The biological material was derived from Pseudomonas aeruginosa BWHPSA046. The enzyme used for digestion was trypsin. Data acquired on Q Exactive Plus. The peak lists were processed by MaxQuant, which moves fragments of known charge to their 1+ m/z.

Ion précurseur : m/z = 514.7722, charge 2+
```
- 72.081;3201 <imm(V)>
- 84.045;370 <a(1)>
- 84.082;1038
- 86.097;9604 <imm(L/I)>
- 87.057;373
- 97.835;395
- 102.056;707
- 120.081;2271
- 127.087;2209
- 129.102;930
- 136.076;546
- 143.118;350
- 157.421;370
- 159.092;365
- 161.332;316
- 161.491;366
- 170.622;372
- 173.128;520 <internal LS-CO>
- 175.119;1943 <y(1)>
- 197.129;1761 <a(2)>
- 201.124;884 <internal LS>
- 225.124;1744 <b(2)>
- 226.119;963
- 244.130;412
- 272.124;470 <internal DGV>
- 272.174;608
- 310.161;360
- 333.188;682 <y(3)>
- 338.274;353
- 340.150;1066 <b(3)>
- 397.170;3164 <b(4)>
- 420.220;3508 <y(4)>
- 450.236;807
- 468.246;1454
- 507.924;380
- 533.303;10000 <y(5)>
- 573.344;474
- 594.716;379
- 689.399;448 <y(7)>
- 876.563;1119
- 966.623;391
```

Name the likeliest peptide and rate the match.
[Gln->pyro-Glu]-QLDGVLSSAR
Chance of being right: 99%